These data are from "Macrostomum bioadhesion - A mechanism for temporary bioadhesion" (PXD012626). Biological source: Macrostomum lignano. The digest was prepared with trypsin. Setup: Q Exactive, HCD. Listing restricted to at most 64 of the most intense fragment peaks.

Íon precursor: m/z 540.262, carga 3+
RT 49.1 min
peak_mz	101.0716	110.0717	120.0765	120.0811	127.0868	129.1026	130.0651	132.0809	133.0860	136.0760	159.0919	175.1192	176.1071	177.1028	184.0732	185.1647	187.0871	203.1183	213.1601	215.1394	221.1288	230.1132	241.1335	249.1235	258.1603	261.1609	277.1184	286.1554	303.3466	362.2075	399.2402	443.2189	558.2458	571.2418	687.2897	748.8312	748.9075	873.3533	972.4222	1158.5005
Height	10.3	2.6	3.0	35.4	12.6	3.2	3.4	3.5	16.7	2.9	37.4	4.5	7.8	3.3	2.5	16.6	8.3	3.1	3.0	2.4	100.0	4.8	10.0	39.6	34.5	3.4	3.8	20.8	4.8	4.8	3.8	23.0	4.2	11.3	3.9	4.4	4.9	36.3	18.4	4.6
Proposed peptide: TFLVWVGEEDHMR 0.99
Modifications: none; Bond coverage: 9 of 12; Residues the ladder does not order: T1-F2, G7-E8, H11-M12
Peak identities:
  110.0717 Imm-H
  120.0811 Imm-F
  159.0919 Imm-W
  175.1192 y1
  185.1647 int(LV-CO)
  213.1601 int(LV)
  221.1288 a2
  249.1235 b2
  258.1603 int(VW-CO)
  261.1609 int(FL)
  286.1554 int(VW)
  362.2075 b3
  399.2402 int(LVW)
  443.2189 y3
  558.2458 y4
  571.2418 y9-NH3(2+)
  687.2897 y5
  873.3533 y7
  972.4222 y8
  1158.5005 y9